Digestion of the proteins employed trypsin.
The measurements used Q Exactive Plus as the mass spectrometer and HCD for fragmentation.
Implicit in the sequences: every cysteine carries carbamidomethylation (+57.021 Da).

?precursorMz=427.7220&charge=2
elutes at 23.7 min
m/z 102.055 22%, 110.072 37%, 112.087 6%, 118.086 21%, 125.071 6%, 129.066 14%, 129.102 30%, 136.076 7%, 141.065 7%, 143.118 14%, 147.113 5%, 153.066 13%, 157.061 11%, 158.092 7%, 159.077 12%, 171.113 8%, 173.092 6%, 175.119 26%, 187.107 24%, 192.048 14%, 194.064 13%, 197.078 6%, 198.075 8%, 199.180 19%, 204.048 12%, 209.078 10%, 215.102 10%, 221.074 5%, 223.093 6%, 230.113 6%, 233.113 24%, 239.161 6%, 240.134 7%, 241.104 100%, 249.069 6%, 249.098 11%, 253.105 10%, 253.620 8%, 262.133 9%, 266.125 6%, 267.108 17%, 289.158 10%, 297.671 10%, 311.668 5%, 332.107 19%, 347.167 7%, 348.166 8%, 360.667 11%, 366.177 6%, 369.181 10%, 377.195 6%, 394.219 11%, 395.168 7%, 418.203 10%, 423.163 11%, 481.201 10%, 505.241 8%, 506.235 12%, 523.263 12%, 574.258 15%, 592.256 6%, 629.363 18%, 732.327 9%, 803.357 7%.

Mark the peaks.
118.086  y1+
233.113  y2+
394.219  b3+
523.263  b4+
262.133  b4++
311.668  b5++
369.181  b6++
215.102  y2-H2O+
240.134  b2-NH3+
377.195  b3-NH3+
506.235  b4-NH3+
253.620  b4-NH3++
360.667  b6-NH3++
348.166  int HEV-H2O
366.177  int HEV
395.168  int QHE
481.201  int HEVD
102.055  immonium E
110.072  immonium H

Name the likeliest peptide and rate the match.
KQHEVDV
Est. probability: 0.85
Could also be: none found

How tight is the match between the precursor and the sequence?
The calculated m/z comes out at 427.7220, for an error of +0.1 ppm.

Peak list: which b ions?
b3, b4, b5 and b6.